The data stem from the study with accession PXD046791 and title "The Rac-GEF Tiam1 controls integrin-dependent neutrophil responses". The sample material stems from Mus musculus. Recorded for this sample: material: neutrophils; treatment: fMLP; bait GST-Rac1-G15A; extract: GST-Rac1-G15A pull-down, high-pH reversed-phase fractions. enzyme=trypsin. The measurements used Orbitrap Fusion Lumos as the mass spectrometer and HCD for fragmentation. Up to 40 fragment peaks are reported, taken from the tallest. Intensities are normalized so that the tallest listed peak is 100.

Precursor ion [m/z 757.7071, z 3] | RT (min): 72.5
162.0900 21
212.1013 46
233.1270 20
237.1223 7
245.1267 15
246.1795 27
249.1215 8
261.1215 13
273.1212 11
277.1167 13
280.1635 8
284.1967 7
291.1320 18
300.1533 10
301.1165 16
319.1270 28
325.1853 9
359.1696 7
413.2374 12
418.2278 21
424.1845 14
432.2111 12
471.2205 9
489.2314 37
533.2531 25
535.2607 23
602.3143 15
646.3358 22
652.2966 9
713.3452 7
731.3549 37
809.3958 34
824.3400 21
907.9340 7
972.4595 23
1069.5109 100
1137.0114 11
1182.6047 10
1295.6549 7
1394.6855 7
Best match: [Acetyl]-FELGLEFPNLPYYIDGDVK
Posterior probability: 90%
Mods: acetylation on the N-terminus | Formula: C109H155N21O32 | Calculated monoisotopic mass: 2270.1147 Da | Precursor mass error: -6.7 ppm | Intensity explained: 89% | Backbone bonds with an ion: 13 of 18 | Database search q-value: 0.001 | Observed mass: 2270.099 Da | Residues whose order the peaks leave open: F1-E2, F7-N9, G16-D17, V18-K19
Ion assignments: 246.1795 is y2 +VK, 418.2278 is y4 +GD, 533.2531 is y5 +D, 646.3358 is y6 +I, 809.3958 is y7 +Y, 972.4595 is y8 +Y, 1069.5109 is y9 +P, 535.2607 is y9++, 1182.6047 is y10 +L, 319.1270 is b2 +[Acetyl]-FE, 432.2111 is b3 +L, 489.2314 is b4 +G, 602.3143 is b5 +L, 731.3549 is b6 +E, 301.1165 is b2-H2O, 471.2205 is b4-H2O, 713.3452 is b6-H2O, 162.0900 is a1, 291.1320 is a2, 212.1013 is int PN, 233.1270 is int PY-CO, 245.1267 is int FP, 249.1215 is int EF-CO, 261.1215 is int PY, 277.1167 is int EF, 284.1967 is int LGL, 300.1533 is int ELG, 325.1853 is int PNL, 359.1696 is int FPN, 413.2374 is int ELGL, 424.1845 is int PYY, 652.2966 is int PYYID